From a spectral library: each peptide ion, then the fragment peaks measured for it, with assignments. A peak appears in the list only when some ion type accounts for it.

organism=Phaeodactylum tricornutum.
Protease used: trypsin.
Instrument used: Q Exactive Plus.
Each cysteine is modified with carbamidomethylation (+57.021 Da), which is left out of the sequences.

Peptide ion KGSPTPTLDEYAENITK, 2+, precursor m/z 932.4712
#1 129.10:100% = y1-18
#2 130.09:25% = y1-17
#3 136.08:60% = imm(Y)
#4 147.11:42% = y1
#5 171.11:21% = PT-28 internal
#6 186.12:13% = b2
#7 199.11:14% = PT internal
#8 248.16:64% = y2
#9 273.15:20% = b3
#10 361.24:14% = y3
#11 453.24:23% = b5-18
#12 471.26:29% = b5
#13 475.29:22% = y4
#14 697.34:19% = y12(2+)
#15 897.46:13% = b9
#16 923.45:31% = p-18(2+)
#17 967.47:15% = y8
#18 1026.51:21% = b10
#19 1082.50:14% = y9
#20 1189.56:18% = b11
#21 1260.61:18% = b12
#22 1389.66:25% = b13
#23 1393.68:42% = y12
#24 1503.69:29% = b14
#25 1591.77:12% = y14
#26 1616.77:14% = b15
#27 1735.82:14% = y16
Estimated probability: 0.99

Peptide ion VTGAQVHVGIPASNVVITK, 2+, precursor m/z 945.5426
#1 130.09:14% = y1-17
#2 147.11:28% = y1
#3 201.12:14% = b2
#4 237.13:16% = VH internal
#5 248.16:60% = y2
#6 329.18:14% = b4
#7 358.17:13% = TGAQ internal
#8 361.24:41% = y3
#9 370.17:28% = PASN internal
#10 457.24:35% = b5
#11 460.31:25% = y4
#12 469.24:30% = PASNV internal
#13 556.31:22% = b6
#14 568.30:23% = PASNVV internal
#15 657.35:26% = b14-18(2+)
#16 665.37:30% = a7
#17 666.35:39% = b14(2+)
#18 667.89:14% = y13(2+)
#19 693.36:86% = b7
#20 715.89:46% = b15(2+)
#21 764.44:18% = a8
#22 792.43:57% = b8
#23 849.46:32% = b9
#24 928.54:82% = y9
#25 962.54:100% = b10
#26 1098.65:76% = y11
#27 1197.72:31% = y12
#28 1331.70:21% = b14
#29 1334.78:56% = y13
#30 1430.76:19% = b15
#31 1529.83:20% = b16
Estimated probability: 0.99